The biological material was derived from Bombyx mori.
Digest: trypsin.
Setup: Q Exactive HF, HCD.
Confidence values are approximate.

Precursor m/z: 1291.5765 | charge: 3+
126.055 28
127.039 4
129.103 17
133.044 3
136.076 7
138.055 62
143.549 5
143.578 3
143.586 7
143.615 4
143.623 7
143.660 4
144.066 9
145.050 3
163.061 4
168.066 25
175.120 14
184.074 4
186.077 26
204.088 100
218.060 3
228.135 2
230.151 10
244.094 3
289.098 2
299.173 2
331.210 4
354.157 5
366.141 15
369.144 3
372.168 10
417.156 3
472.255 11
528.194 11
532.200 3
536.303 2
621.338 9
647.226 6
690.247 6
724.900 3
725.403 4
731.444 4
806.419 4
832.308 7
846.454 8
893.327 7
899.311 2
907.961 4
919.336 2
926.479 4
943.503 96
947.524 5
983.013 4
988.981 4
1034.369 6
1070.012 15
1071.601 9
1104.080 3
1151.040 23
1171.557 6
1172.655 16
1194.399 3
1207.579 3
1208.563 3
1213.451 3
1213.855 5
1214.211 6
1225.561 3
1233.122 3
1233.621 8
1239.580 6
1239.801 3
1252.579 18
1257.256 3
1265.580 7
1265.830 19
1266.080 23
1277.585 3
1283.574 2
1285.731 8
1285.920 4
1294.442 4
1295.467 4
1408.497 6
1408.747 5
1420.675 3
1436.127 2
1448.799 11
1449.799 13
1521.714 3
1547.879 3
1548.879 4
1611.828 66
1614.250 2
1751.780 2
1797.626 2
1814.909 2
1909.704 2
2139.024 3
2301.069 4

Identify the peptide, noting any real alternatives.
SFHC[+57.0215]DGQSDC[+57.0215]VDGSDEIGC[+57.0215]AQVYITKPPQPSYVR
Estimated confidence: firm, 99%
Could also be: none

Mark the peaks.
* 175.120 = y1
* 621.338 = y5
* 846.454 = y7
* 943.503 = y8
* 472.255 = y8 2+
* 1071.601 = y9
* 536.303 = y9 2+
* 1172.655 = y10
* 1285.731 = y11
* 1448.799 = y12
* 724.900 = y12 2+
* 1233.122 = y22 2+
* 372.168 = b3
* 532.200 = b4
* 647.226 = b5
* 832.308 = b7
* 919.336 = b8
* 1034.369 = b9
* 1194.399 = b10
* 1408.497 = b12
* 1909.704 = b17
* 926.479 = y8-NH3
* 354.157 = b3-H2O
* 289.098 = internal GC[+57.0215]A
* 299.173 = internal AQV
* 417.156 = internal GC[+57.0215]AQ
* 133.044 = Imm-C(cam)
* 136.076 = Imm-Y
* 725.403 = y12 2+ isotope
* 1233.621 = y22 2+ isotope
* 1449.799 = y12 isotope

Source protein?
Hemolin (A0A8R2R804), residues 1282 to 1315; number of other genes with the same peptide: 9.